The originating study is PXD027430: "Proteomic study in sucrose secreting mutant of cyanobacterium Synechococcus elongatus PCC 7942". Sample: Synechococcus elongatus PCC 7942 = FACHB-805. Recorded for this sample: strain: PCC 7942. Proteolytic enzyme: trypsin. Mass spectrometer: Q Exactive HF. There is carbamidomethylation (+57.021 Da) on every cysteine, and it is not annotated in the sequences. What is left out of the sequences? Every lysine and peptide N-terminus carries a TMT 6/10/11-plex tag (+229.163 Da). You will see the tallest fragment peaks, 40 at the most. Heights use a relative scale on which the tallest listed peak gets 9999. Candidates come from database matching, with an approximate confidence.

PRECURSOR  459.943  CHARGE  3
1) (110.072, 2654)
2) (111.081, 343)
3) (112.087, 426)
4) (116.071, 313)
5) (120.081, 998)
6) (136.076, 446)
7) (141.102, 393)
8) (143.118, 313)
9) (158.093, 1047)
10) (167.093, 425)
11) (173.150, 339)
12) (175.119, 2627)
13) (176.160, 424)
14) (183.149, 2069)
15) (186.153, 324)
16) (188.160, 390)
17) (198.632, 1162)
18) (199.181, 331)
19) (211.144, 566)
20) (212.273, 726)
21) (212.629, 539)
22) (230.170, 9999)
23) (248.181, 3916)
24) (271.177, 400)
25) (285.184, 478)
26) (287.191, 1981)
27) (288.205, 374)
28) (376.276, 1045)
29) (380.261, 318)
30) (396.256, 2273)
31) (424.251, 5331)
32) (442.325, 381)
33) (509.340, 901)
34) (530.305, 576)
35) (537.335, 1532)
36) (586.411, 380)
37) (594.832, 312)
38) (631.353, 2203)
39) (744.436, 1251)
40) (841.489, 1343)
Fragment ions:
110.072 imm H
112.087 imm R-NH3
158.093 y1-NH3
175.119 y1
183.149 LP-CO internal
211.144 LP internal
212.629 b2++
230.170 cleaved tag
271.177 y2-NH3
287.191 b1
288.205 y2
396.256 a2
424.251 b2
509.340 a3
530.305 y4
537.335 b3
631.353 y5
744.436 y6
841.489 y7
Possible identities:
1. GHLPLTNQLR (0.99)
Calculated monoisotopic mass: 1376.8091 Da; Bonds covered: 8 of 9; Species: Synechococcus elongatus; Residues the ladder does not order: N7-Q8